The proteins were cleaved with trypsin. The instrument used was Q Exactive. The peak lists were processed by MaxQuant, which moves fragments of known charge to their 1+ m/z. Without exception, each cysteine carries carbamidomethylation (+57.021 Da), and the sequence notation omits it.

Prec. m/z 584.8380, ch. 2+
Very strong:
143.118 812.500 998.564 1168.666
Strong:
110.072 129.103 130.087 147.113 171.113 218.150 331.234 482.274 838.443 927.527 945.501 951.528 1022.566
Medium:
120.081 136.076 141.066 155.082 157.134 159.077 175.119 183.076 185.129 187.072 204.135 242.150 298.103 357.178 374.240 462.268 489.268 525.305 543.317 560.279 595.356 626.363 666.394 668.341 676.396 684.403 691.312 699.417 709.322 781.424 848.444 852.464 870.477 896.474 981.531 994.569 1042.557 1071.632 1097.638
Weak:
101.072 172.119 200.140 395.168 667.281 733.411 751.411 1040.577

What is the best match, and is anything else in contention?
AVADIRPDLAK (secure)

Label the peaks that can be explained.
129.103	y1-H2O
130.087	y1-NH3
143.118	a2
147.113	y1
157.134	int LA-CO
159.077	int AD-CO
171.113	b2
172.119	b2 isotope
185.129	int LA
187.072	int AD
200.140	y2-H2O
218.150	y2
242.150	b3
331.234	y3
357.178	b4
482.274	int DIRP
525.305	y5-H2O
543.317	y5
626.363	b6
699.417	y6
812.500	y7
838.443	b8
927.527	y8
951.528	b9
981.531	y9-NH3
994.569	a10
998.564	y9
1022.566	b10
1097.638	y10
1168.666	precursor

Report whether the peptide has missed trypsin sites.
No missed sites.

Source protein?
60S ribosomal protein L28, putative (Tb11.02.4050, Q385E9), residues 94 to 104.

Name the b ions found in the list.
b2, b3, b4, b6, b8, b9 and b10.